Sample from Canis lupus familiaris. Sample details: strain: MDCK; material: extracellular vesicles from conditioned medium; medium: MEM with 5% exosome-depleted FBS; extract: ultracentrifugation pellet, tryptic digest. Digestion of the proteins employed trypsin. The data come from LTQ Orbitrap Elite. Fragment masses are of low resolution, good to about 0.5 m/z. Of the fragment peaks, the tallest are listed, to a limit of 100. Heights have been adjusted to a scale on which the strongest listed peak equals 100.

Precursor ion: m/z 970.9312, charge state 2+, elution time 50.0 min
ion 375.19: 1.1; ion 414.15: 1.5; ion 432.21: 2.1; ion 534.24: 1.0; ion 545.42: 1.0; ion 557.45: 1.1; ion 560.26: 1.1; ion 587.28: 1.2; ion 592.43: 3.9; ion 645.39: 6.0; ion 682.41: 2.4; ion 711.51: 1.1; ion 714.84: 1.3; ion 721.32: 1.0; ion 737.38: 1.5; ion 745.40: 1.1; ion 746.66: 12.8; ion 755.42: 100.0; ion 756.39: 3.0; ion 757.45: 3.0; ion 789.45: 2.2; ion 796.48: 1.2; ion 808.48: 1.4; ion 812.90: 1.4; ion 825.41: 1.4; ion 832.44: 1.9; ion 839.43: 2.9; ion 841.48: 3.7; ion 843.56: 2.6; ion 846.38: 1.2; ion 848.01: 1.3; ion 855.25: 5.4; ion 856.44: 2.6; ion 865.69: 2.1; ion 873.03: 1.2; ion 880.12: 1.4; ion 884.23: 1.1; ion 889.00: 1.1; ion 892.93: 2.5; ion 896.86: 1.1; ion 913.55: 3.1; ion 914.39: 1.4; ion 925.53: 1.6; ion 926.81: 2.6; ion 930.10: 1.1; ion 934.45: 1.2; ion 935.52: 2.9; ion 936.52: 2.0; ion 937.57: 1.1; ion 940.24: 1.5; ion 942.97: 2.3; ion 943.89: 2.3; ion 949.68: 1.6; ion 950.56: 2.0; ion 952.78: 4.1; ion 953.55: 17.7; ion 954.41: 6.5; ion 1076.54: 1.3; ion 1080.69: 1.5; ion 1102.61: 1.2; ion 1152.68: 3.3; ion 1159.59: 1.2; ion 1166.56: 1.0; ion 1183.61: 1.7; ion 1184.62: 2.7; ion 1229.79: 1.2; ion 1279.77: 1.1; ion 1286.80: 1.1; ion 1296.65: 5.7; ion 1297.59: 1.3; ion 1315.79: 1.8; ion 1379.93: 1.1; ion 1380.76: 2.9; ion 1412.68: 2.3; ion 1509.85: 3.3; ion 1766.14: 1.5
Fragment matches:
645.39	y5+
839.43	y7+
1152.68	y10+
1412.68	y12+
1509.85	y13+
755.42	y13++
432.21	b4+
789.45	b7+
1159.59	b11+
1296.65	b12+
746.66	y13-H2O++
1297.59	b12+ 13C
Ranking:
  NDSDPPYGQQGHPNTWK, probability 99%
Theoretical neutral mass: 1939.8449 Da
Mass error: +1.5 ppm
Intensity explained: 51%
Cleavages seen: 6 of 16
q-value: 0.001
From protein: LIM domain containing preferred translocation partner in lipoma (LPP, A0A8C0NRL7)
Order taken from the database: N1-D4, P6-Y7, G8-Q10, P13-K17